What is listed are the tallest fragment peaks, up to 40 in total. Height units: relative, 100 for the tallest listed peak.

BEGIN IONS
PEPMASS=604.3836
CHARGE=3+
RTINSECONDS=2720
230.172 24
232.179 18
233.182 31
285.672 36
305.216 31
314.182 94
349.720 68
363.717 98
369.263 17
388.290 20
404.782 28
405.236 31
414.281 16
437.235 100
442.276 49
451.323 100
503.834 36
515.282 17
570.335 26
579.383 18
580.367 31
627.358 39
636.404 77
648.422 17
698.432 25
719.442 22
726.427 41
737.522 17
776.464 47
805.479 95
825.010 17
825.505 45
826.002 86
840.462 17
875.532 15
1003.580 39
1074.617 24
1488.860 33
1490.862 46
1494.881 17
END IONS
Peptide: [TMTpro]-K[TMTpro]APTPQEK[TMTpro], confident, 99%
Mods: a TMTpro tag on the N-terminus, a TMTpro tag on K1 and a TMTpro tag on K8
Molecular formula: C63[13C]21H142N14[15N]6O22
Calculated monoisotopic mass: 1810.1134 Da
Precursor mass error: +8.6 ppm
Intensity explained: 26%
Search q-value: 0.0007
What each peak is: {"y1": 451.323, "y4": 805.479, "y6": 1003.580, "b4^2": 503.834, "y2": 580.367, "whole tag": 305.216, "b2^2": 404.782, "y7": 1074.617, "b1^2": 369.263, "b1": 737.522}

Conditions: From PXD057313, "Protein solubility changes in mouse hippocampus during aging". The sample under study is from Mus musculus. Conditions of this sample: run type: fraction series; material: hippocampus; fraction: 8. The protease here was trypsin. Peptides were fragmented with HCD and the spectra were recorded on Orbitrap Exploris 480.